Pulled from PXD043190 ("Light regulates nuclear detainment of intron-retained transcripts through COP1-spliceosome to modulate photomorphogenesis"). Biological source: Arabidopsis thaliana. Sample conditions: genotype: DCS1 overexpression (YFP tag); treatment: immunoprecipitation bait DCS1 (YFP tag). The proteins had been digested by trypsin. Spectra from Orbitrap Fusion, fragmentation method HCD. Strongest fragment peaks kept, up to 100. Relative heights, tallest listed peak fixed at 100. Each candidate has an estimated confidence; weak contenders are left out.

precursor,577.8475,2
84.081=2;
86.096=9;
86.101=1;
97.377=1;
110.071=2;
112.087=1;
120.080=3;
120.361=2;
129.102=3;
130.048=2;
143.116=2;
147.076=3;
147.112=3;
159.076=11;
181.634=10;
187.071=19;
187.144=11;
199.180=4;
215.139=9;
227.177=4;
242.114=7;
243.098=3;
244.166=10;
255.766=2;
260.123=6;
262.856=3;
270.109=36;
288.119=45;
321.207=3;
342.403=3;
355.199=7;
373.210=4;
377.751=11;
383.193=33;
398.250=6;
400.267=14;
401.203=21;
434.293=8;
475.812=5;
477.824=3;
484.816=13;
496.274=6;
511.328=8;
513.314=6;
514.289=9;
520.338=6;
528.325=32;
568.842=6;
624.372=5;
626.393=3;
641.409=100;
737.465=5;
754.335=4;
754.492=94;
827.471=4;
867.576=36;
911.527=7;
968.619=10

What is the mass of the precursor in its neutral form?
1153.680 Da. Working: subtract the proton mass 1.00728 from the m/z, then multiply by 2.

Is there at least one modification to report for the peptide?
Nope.

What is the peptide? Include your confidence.
DATLILQRPK (prob. 99%)

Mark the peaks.
84.081 = immonium K-17, 86.096 = immonium L/I, 112.087 = immonium R-17, 129.102 = y1-18, 147.112 = y1, 159.076 = a2, 187.071 = b2, 187.144 = TL-28 internal, 199.180 = LI-28 internal, 215.139 = TL internal, 227.177 = LI internal, 244.166 = y2, 260.123 = a3, 270.109 = b3-18, 288.119 = b3, 321.207 = y5^2+, 373.210 = a4, 377.751 = y6^2+, 383.193 = b4-18, 398.250 = LQR internal, 400.267 = y3, 401.203 = b4, 434.293 = y7^2+, 475.812 = y8-18^2+, 484.816 = y8^2+, 496.274 = b5-18, 511.328 = y9-18^2+, 514.289 = b5, 520.338 = y9^2+, 528.325 = y4, 568.842 = precursor-18^2+, 641.409 = y5, 737.465 = y6-17, 754.492 = y6, 867.576 = y7, 911.527 = b8, 968.619 = y8

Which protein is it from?
2-C-methyl-D-erythritol 2,4-cyclodiphosphate synthase, chloroplastic (ISPF, Q9CAK8), residues 169 to 178 (other genes whose proteins hold it: 2).

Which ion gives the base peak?
It is y5 at m/z 641.409: the last 5 residues (LQRPK), charge 1+.

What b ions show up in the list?
b2, b3, b4, b5 and b8.